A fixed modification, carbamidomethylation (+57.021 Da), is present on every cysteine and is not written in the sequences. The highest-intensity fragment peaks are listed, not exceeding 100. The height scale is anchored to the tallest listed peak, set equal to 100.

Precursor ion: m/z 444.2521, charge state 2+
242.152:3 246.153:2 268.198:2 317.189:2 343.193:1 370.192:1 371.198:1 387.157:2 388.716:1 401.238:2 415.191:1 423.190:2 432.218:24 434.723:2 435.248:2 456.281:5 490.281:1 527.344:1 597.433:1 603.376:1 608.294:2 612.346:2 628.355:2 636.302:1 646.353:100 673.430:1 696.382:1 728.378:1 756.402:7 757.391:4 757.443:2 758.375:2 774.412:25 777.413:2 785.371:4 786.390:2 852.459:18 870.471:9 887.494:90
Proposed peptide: LQK(+86.04)DAAR
Estimated probability: 90%
Mods: hydroxyisobutyrylation on K3
Chemical formula: C37H66N12O13
Calculated mass: 886.4872 Da
Precursor mass error: +2.7 ppm
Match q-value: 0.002
Neutral mass: 886.490 Da
Residues whose order the peaks leave open: A6-R7
Annotated peaks:
242.152 b2
246.153 y2
317.189 y3
415.191 y4-NH3
432.218 y4
435.248 p-H2O++
456.281 b3
646.353 y5
756.402 y6-H2O
757.391 y6-NH3
774.412 y6
887.494 p

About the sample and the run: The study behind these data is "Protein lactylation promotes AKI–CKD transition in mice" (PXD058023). Derived from Mus musculus. Conditions of this sample: material: kidney. The protease used was trypsin. The instrument in this experiment was timsTOF Pro. Fragment peaks have been charge-reduced to 1+ wherever their charge could be determined.